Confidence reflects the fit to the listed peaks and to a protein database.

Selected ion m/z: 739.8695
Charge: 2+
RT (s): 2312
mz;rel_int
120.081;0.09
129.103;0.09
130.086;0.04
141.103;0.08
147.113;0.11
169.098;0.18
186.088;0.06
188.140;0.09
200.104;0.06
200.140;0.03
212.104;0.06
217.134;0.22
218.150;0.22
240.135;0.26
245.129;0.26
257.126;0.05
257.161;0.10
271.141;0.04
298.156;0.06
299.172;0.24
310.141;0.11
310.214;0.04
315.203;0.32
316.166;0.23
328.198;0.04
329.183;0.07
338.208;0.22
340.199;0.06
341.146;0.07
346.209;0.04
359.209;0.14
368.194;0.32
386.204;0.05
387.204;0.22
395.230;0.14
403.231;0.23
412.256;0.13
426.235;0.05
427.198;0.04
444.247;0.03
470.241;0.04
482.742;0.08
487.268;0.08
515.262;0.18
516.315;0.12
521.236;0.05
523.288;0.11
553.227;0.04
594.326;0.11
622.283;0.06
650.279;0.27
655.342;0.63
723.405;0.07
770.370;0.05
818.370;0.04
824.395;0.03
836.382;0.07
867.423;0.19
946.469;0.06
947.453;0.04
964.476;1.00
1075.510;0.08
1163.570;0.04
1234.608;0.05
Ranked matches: {"FPAAQPPDPNQ[Deamidated]PAK": "80%", "FPAAQPPDPN[Deamidated]QPAK": "15%"}
Protein: Dematin (DMTN, Q08495) | Position in protein: 173-186 | Measured neutral mass: 1477.724 Da
Assigned peaks under the best match:
  147.113 y1
  218.150 y2
  315.203 y3
  444.247 y4
  655.342 y6
  770.370 y7
  867.423 y8
  964.476 y9
  482.742 y9(2+)
  1163.570 y11
  1234.608 y12
  245.129 b2
  316.166 b3
  387.204 b4
  515.262 b5
  824.395 b8
  129.103 y1-18
  130.086 y1-17
  200.140 y2-18
  426.235 y4-18
  946.469 y9-18
  947.453 y9-17
  1075.510 y10-17
  298.156 b3-18
  217.134 a2
  359.209 a4
  487.268 a5
  141.103 int. PA-28
  169.098 int. PA
  200.104 int. AQ
  212.104 int. PN
  240.135 int. PAA
  271.141 int. AAQ
  310.141 int. PPD
  341.146 int. PNQ[Deamidated]
  368.194 int. PAAQ
  521.236 int. PPDPN
  553.227 int. PDPNQ[Deamidated]
  650.279 int. PPDPNQ[Deamidated]
  120.081 imm(F)

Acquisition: Sample: Homo sapiens. The sample: clinical group: histologically normal; time: adult; material: frontal cortex; extract: basic reversed-phase peptide fractionation; method: basic reversed-phase fractionation, LTQ Orbitrap Elite; fraction: 23. The peptides come from proteins digested with trypsin. Peptides were fragmented with HCD.